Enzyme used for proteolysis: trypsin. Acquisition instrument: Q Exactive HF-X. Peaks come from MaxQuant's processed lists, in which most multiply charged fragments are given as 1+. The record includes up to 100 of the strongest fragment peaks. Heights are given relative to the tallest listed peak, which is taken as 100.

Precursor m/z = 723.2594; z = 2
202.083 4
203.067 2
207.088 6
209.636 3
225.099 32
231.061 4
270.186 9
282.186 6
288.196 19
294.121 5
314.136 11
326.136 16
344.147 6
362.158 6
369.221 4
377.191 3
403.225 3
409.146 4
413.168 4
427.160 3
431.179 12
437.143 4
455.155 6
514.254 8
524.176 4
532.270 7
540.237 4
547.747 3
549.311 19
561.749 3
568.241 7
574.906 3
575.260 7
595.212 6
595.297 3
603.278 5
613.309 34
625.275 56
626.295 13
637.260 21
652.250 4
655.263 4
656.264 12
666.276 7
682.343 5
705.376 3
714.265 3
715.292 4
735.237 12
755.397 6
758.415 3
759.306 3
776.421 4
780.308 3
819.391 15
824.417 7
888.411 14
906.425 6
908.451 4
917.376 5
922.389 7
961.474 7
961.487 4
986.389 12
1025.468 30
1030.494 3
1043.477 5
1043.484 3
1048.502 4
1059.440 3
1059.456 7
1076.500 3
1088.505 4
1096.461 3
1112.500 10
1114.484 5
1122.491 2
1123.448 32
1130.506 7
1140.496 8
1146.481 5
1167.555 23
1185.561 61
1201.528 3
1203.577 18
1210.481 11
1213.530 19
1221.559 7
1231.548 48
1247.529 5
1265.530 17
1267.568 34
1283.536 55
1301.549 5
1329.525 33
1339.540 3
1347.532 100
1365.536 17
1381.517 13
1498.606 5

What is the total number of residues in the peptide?
Its length is 11 residues.

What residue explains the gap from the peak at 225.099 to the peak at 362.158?
With a residue mass of 137.059, histidine (H) matches the gap of 137.059.

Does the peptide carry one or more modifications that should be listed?
Yes. Reportable: phosphorylation on S4, phosphorylation on S6, oxidation on M8 and a heavy SILAC label on R11.

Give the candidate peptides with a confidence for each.
HSHS(ph)HS(ph)PM(ox)STR(+6)
Probability correct: 98%
Could also be: none close

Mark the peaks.
282.186 [y2], 369.221 [y3], 613.309 [y5], 780.308 [y6], 917.376 [y7], 225.099 [b2], 362.158 [b3], 549.311 [y5-CH4SO], 595.297 [y5-H2O], 819.391 [y7-H3PO4], 986.389 [y8-H3PO4], 1123.448 [y9-H3PO4], 1210.481 [y10-H3PO4], 207.088 [b2-H2O], 344.147 [b3-H2O], 431.179 [b4-H3PO4], 568.241 [b5-H3PO4], 735.237 [b6-H3PO4], 714.265 [parent-H2O++]

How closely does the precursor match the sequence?
With a calculated m/z of 723.2599, the error comes to -0.6 ppm.

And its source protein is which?
Transformer-2 protein homolog beta (TRA2B, P62995), residues 94 to 104.